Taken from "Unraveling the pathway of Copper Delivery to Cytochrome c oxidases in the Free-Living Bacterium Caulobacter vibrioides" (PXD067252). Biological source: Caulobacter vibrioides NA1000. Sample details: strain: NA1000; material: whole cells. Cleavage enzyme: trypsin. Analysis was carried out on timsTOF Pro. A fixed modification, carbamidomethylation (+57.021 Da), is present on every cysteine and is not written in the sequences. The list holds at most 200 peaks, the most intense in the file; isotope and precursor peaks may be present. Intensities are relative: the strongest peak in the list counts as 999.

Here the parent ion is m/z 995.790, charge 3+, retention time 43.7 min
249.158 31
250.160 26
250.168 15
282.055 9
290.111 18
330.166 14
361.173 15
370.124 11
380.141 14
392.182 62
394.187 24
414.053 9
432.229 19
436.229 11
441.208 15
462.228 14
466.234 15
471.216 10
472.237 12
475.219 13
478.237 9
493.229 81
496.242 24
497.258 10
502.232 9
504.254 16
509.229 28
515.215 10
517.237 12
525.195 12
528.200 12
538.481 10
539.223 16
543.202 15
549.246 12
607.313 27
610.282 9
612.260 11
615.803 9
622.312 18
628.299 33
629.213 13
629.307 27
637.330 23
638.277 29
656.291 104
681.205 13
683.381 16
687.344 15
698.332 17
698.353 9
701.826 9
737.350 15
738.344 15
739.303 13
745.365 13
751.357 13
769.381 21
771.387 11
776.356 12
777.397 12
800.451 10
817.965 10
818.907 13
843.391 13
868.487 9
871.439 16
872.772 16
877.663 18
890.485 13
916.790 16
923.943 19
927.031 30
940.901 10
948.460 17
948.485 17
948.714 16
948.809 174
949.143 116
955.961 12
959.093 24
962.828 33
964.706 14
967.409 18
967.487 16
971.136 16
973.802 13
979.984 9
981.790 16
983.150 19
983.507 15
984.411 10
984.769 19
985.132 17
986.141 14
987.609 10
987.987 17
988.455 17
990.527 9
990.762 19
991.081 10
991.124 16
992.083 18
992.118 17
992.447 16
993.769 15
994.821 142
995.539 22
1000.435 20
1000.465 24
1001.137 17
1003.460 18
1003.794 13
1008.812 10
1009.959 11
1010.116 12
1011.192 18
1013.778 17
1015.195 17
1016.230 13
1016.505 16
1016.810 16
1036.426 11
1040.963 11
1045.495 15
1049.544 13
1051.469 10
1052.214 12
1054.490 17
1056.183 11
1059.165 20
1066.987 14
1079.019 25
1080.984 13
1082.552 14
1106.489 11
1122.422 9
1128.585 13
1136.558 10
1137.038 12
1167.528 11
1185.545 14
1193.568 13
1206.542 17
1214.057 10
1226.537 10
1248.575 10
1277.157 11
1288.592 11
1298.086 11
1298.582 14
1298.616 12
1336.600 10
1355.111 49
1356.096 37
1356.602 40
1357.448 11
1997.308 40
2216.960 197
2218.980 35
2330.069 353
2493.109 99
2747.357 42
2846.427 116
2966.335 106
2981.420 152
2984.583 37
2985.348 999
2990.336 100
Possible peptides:
* IYDTYIDEEELQACDHTILEICNK, probability 90%
Modifications: only the fixed ones
Elemental formula: C128H197N31O47S2
Theoretical neutral mass: 2984.3420 Da
Intensity explained: 41%
Bonds covered: 10 of 23
Source protein: Deoxyhypusine synthase-like protein (CC_0359, Q9AB72)
Species: Caulobacter vibrioides
Precursor neutral mass: 2984.348 Da
Marked peaks: 249.158 (a2) | 392.182 (b3) | 475.219 (b4-18) | 493.229 (b4) | 517.237 (y4-17) | 628.299 (a5) | 629.307 (a5+i) | 638.277 (b5-18) | 656.291 (b5) | 701.826 (y11(2+)) | 737.350 (y12(2+)) | 751.357 (b6-18) | 769.381 (b6) | 990.527 (y8) | 1051.469 (y17(2+)) | 1226.537 (b20(2+)) | 1288.592 (y21-18(2+)) | 1355.111 (y22(2+)) | 2216.960 (y18) | 2330.069 (y19) | 2493.109 (y20) | 2985.348 (precursor)